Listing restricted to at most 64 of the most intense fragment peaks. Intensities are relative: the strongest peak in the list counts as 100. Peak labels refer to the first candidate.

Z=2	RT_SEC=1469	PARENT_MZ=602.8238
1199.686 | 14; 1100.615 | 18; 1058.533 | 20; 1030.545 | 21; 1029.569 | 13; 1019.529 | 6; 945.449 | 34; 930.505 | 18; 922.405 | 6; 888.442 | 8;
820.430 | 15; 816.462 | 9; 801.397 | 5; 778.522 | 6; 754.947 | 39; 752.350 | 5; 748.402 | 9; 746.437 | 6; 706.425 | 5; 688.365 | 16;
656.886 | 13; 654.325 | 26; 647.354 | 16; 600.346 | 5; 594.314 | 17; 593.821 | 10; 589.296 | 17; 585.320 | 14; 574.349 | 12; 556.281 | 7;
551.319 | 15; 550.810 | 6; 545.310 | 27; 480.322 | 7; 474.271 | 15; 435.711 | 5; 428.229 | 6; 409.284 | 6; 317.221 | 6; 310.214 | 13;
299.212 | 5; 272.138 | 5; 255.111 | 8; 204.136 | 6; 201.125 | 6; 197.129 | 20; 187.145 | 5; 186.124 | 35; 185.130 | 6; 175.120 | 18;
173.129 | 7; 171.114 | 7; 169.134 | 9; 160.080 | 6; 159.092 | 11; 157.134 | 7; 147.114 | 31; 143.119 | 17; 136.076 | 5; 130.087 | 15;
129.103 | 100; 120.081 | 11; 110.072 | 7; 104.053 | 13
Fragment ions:
y1	147.114
y3	317.221
y5	551.319
y8	820.430
y10^2	545.310
b2	272.138
b6	654.325
b7	801.397
b9	945.449
b10	1058.533
y1-H2O	129.103
y1-NH3	130.087
b2-NH3	255.111
b8-H2O^2	435.711
a10	1030.545
precursor-H2O^2	593.821
precursor-NH3^2	594.314
imm. F	120.081
Candidate: DRLPGDFSGLK, probability 0.99
Mods: none; Formula: C53H85N15O17; Calculated monoisotopic mass: 1203.6248 Da; Backbone bonds with an ion: 8 of 10; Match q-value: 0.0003; Protein match: aminomethyltransferase (gcvT, A0A4P6HPX5); Observed mass: 1203.633 Da
Probably co-isolated: LGKPVIVAVNKVDGLER [z=3] - b2 171.114, y1 175.120, b3 299.212, y4 474.271, y5 589.296, y6 688.365, b8 778.522, y7 816.462, y8 930.505, y9 1029.569, y10 1100.615, y11 1199.686

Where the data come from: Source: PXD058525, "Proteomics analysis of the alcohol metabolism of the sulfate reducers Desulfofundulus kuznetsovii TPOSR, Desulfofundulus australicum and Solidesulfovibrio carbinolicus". The sample: material: cells; genotype: wild type; treatment: electron donor: methanol; dose: 20 mM; medium: sulfate basal medium with cobalt and vitamin B12; time: mid-exponential phase. Enzymatic digestion was performed using trypsin. The instrument in this experiment was Orbitrap Exploris 480; ions were fragmented by HCD.